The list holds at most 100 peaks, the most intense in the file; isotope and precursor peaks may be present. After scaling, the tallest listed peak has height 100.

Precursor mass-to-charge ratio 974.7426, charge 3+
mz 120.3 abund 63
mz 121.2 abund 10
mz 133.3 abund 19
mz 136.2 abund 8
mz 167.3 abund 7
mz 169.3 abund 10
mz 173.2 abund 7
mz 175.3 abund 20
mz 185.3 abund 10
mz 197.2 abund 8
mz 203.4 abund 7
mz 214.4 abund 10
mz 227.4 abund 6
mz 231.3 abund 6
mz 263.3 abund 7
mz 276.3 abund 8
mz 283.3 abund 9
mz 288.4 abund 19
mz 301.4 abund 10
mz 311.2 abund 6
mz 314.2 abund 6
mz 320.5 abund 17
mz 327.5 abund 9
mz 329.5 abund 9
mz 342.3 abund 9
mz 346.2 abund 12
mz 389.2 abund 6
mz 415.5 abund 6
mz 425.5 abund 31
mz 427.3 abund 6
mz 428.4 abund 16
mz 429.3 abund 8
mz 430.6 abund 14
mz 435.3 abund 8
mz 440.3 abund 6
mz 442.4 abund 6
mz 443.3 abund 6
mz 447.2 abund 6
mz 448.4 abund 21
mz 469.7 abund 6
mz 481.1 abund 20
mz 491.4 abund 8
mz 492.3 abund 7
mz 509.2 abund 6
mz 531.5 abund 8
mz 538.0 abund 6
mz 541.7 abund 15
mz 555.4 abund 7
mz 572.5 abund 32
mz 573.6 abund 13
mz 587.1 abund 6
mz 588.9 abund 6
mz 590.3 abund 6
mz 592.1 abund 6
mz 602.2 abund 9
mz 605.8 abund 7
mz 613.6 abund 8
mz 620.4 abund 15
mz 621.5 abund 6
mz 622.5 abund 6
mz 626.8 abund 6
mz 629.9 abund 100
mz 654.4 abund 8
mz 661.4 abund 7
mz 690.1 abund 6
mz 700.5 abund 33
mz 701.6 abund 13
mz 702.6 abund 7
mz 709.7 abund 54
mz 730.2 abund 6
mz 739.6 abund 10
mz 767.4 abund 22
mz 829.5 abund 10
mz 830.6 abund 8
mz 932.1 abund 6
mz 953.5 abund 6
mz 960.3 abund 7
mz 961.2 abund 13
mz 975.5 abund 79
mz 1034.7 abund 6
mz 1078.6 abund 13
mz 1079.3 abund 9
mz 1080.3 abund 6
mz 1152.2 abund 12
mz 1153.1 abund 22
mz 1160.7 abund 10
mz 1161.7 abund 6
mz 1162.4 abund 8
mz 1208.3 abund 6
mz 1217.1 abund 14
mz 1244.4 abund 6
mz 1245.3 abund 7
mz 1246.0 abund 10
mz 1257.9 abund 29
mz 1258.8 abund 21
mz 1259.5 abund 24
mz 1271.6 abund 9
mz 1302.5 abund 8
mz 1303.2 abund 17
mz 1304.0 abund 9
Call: GDFN[+0.9840]GQM[+15.9949]YETTEDC[+57.0215]PSIMEQFHLR
Match probability: 0.70
Alternatives: GDFNGQM[+15.9949]YETTEDC[+57.0215]PSIMEQ[+0.9840]FHLR [0.10]
These differ only in where the modification sits.
Protein: Gamma-crystallin S (Crygs, O35486); Measured neutral mass: 2921.206 Da
Fragment assignments, taking the likeliest candidate: 120.3 (imm F) | 709.7 (y11^2) | 700.5 (y5) | 572.5 (y4) | 425.5 (y3) | 1257.9 (y10) | 1258.8 (y10 isotope) | 481.1 (y7^2) | 175.3 (y1) | 288.4 (y2) | 620.4 (b6) | 573.6 (y4 isotope) | 1078.6 (y17^2) | 701.6 (y5 isotope) | 1152.2 (y18^2) | 829.5 (y6) | 1160.7 (y9) | 435.3 (b4) | 1302.5 (y21^2) | 136.2 (imm Y) | 173.2 (b2) | 415.5 (y6^2) | 1161.7 (y9 isotope) | 621.5 (b6 isotope)

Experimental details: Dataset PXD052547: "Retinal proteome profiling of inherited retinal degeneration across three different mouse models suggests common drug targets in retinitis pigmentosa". The material is from Mus musculus. The sample: material: retina; genotype: RhoP23H/WT heterozygous; health: retinitis pigmentosa model (autosomal dominant). The protease used was trypsin. Mass spectrometer: Orbitrap Fusion Lumos. Fragmentation method: HCD. Low-resolution MS/MS; allow 0.5 m/z on fragment masses.